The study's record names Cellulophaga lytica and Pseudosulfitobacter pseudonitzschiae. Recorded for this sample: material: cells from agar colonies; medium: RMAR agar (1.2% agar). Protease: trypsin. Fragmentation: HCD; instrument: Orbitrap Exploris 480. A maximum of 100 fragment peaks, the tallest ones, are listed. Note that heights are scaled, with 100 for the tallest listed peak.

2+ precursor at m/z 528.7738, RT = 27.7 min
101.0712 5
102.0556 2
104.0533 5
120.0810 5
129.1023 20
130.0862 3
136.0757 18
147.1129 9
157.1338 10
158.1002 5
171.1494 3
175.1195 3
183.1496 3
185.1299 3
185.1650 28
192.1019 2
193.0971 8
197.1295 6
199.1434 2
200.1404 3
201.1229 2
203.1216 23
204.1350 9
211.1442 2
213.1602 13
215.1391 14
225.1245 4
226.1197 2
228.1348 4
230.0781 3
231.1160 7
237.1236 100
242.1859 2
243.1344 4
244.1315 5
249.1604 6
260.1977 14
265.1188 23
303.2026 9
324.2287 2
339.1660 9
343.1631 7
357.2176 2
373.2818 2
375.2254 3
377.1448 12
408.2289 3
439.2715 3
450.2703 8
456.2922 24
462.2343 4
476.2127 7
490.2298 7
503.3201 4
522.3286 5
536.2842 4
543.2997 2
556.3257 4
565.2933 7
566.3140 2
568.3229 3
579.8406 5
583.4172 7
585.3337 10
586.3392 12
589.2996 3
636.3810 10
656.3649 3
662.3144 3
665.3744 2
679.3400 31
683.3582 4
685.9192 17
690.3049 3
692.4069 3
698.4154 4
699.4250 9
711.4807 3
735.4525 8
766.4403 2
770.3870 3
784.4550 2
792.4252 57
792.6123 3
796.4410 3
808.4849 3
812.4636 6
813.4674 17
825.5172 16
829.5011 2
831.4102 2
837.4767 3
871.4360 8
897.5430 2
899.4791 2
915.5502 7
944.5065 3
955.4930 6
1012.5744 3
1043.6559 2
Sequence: TYINDFVGK
Confidence: 99%
PTMs: none
Precursor mass error: +4.1 ppm
Share of listed intensity explained: 42%
Backbone bonds with an ion: 8 of 8
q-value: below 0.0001
From protein: DNA topoisomerase (ATP-hydrolyzing) (Celly_2985, F0RCS0)
Residues: 331-339
Protein's organism: Cellulophaga lytica
Ions assigned: a2 at 237.12, y7 at 792.43, y6 at 679.34, b2 at 265.12, y1-H2O at 129.10, imm Y at 136.08, int(NDF) at 377.14, y2 at 204.14, y3 at 303.20, y1 at 147.11, y4 at 450.27, y5 at 565.29, int(IND) at 343.16, int(NDFV) at 476.21, int(INDF) at 490.23, y8 at 955.49, imm F at 120.08, y1-NH3 at 130.09, y6-NH3 at 662.31
Likely co-fragmented peptide: MVNGAPLIIK (2+, m/z 528.32): b2 at 231.12, y2 at 260.20, y3 at 373.28, y5 at 583.42, b7 at 683.36, y7 at 711.48, b8 at 796.44, y8 at 825.52